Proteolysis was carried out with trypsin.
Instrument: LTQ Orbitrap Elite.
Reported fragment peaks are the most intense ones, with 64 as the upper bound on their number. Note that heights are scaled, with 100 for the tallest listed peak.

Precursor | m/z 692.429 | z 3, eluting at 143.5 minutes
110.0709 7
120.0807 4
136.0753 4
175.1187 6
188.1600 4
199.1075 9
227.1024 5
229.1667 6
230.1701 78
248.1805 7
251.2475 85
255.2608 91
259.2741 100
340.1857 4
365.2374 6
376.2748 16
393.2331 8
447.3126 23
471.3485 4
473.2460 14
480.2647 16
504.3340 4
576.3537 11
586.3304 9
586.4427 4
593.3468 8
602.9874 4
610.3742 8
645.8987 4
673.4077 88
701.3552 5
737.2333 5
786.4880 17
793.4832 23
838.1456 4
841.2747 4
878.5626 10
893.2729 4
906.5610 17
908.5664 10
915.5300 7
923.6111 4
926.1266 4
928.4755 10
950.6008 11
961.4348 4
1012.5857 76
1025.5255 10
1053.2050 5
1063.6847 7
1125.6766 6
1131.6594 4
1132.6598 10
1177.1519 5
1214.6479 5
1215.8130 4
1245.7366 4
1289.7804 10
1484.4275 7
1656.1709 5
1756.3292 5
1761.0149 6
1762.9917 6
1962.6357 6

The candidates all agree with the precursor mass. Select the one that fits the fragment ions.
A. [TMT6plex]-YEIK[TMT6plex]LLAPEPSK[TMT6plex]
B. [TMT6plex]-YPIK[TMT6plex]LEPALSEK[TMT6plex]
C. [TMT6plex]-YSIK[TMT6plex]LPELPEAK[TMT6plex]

Selected: C, [TMT6plex]-YSIK[TMT6plex]LPELPEAK[TMT6plex]. The b and y ions that match come to 2 for A, 2 for B and 14 for C.

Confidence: 99%
Ion assignments: 136.0753 imm(Y); 230.1701 tag ion; 340.1857 int. LPE; 365.2374 a1; 376.2748 y1; 393.2331 b1; 447.3126 y2; 480.2647 b2; 576.3537 y3; 593.3468 b3; 673.4077 y4; 786.4880 y5; 915.5300 y6; 950.6008 b4; 1012.5857 y7; 1063.6847 b5; 1125.6766 y8; 1289.7804 b7